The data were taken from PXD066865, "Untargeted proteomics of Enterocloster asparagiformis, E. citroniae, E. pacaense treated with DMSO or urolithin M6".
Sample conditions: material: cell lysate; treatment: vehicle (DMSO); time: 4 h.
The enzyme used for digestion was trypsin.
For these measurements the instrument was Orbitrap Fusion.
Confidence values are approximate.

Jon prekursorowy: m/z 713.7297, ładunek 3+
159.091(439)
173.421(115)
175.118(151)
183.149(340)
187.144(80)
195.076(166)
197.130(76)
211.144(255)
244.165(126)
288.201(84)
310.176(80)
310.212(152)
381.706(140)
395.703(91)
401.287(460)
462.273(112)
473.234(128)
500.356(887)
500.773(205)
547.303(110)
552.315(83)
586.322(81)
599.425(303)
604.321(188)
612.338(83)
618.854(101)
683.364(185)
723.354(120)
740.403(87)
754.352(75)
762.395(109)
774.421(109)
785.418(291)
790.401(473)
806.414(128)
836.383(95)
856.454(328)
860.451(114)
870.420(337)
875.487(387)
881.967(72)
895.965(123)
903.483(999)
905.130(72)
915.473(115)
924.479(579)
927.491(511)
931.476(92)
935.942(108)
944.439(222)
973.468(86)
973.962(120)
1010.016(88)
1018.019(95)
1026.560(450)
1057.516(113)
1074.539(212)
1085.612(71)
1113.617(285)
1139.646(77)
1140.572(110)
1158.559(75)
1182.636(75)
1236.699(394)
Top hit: RYVQGWLPIVAAAQLYYK (very strong)
Calculated monoisotopic mass: 2138.1677 Da
Precursor error: -0.2 ppm
Share of listed intensity explained: 49%
Cleavages seen: 12 of 17
Taxon: Enterocloster hominis
Peaks accounted for: 159.091 immonium W, 183.149 int. LP-28, 211.144 int. LP, 310.176 y2, 310.212 int. PIV, 395.703 b6^2, 473.234 y3, 500.773 b8^2, 547.303 b4, 586.322 y4, 604.321 b5, 618.854 y11^2, 785.418 y6, 790.401 b6, 856.454 y7, 875.487 a7, 903.483 b7, 927.491 y8, 1026.560 y9, 1113.617 b9, 1139.646 y10, 1236.699 y11
Probable second peptide in the scan: TDEEARELLTLFNM(ox)PFAK (3+), giving 462.273 y4, 723.354 y6, 870.420 y7, 1057.516 b9, 1158.559 b10